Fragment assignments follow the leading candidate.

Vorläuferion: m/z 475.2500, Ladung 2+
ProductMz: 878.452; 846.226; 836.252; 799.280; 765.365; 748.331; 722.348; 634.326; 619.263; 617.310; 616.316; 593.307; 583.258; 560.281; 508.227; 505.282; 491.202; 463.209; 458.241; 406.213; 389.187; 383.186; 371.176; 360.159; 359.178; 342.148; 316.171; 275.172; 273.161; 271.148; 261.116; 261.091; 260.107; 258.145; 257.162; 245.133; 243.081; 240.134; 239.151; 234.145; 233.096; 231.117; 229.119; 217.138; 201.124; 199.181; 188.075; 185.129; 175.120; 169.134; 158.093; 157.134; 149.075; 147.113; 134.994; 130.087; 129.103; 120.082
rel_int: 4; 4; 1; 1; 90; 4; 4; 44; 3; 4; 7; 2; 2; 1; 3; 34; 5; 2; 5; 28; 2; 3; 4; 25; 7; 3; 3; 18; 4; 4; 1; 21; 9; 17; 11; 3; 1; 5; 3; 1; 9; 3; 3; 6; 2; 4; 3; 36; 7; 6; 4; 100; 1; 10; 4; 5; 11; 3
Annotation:
y1 +K 147.113
y2 +Q 275.172
y3 +M 406.213
y4 +V 505.282
y5 +E 634.326
y6 +M 765.365
y6++ 383.186
y7 +L 878.452
b2 +AL 185.129
b3 +M 316.171
y1-H2O 129.103
y1-NH3 130.087
y2-H2O 257.162
y2-NH3 258.145
y3-NH3 389.187
y5-H2O 616.316
a2 157.134
int(EV-CO) 201.124
int(LM-CO) 217.138
int(EV) 229.119
int(VM) 231.117
int(ME-CO) 233.096
int(ME-H2O) 243.081
int(LM) 245.133
int(MQ) 260.107
int(ME) 261.091
int(MEV-H2O) 342.148
int(VMQ) 359.178
int(MEV) 360.159
int(MEVM) 491.202
Suggested sequence: ALMEVMQK
Conf.: confident
Modified residues: none
Calculated mass: 948.4773 Da
Precursor error: +8.6 ppm
Share of listed intensity explained: 85%
Protein match: Actin nucleation-promoting factor WASL (WASL, O00401)
Location: 470-477
Protein's organism: Homo sapiens

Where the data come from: Sample: Homo sapiens. Fragmented using HCD.